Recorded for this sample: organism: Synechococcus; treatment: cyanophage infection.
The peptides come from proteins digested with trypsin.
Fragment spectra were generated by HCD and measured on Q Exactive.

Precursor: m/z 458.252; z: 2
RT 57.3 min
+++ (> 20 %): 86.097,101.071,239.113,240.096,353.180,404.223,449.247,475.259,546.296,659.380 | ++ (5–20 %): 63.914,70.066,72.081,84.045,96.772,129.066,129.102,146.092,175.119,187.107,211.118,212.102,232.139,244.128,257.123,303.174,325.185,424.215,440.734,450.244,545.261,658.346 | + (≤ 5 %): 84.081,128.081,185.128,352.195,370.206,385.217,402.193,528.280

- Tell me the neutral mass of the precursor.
  The value is 914.489 Da, the product of (m/z − 1.00728) and 2.

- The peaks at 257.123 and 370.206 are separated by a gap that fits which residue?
  The residue matching the gap of 113.083 is leucine or isoleucine (L/I), residue mass 113.084.

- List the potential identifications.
    QQLAATAGR (confidence 0.99)

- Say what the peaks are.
  175.119 is y1, 232.139 is y2, 303.174 is y3, 404.223 is y4, 475.259 is y5, 546.296 is y6, 659.380 is y7, 257.123 is b2, 370.206 is b3, 528.280 is y6-H2O, 385.217 is y8-H2O^2, 239.113 is b2-H2O, 240.096 is b2-NH3, 352.195 is b3-H2O, 353.180 is b3-NH3, 424.215 is b4-NH3, 101.071 is a1, 449.247 is parent-H2O^2, 129.066 is internal-AG, 185.128 is internal-LA, 244.128 is internal-AAT, 84.045 is immonium Q-NH3, 86.097 is immonium L/I

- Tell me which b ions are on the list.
  b2 and b3.

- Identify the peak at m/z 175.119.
  It is y1 at m/z 175.119: the last residue (R), charge 1+.

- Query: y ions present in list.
  y1, y2, y3, y4, y5, y6 and y7.

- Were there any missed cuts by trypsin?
  None present.